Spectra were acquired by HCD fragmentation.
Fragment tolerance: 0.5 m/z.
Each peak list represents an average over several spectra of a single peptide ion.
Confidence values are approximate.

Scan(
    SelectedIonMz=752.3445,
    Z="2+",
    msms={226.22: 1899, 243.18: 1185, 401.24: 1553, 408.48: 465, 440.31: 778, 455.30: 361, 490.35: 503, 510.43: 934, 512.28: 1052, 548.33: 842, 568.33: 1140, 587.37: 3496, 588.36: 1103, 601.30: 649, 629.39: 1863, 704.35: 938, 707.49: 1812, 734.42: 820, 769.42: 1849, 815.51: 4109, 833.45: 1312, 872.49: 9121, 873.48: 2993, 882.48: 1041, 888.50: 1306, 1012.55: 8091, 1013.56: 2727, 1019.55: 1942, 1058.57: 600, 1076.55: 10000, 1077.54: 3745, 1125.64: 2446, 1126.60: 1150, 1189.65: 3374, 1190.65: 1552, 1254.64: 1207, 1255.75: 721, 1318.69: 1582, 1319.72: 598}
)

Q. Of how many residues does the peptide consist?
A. Its length is 14 residues.

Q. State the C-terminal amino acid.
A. Lysine, i.e. K.

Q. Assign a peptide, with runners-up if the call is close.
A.
* GQELGM[Oxidation]GPMDVEPK	near certain

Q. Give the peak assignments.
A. y2-18 (226.22), y7(2+) (408.48), y4-17 (455.30), y9(2+) (510.43), y5 (587.37), y5 M+1 (588.36), b8-17 (769.42), y7 (815.51), y8 (872.49), y8 M+1 (873.48), y9 (1019.55), y10-18 (1058.57), y10 (1076.55), y10 M+1 (1077.54), y11 (1189.65), y11 M+1 (1190.65), y12 (1318.69), y12 M+1 (1319.72)

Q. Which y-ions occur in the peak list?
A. y5, y7, y8, y9, y10, y11 and y12.

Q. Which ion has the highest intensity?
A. mz=1076.55; ion=y10; description=the last 10 residues (GMGPMDVEPK), charge 1+

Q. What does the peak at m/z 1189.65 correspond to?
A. The peak at m/z 1189.65 is assigned to y11, which represents the last 11 residues (LGMGPMDVEPK), charge 1+.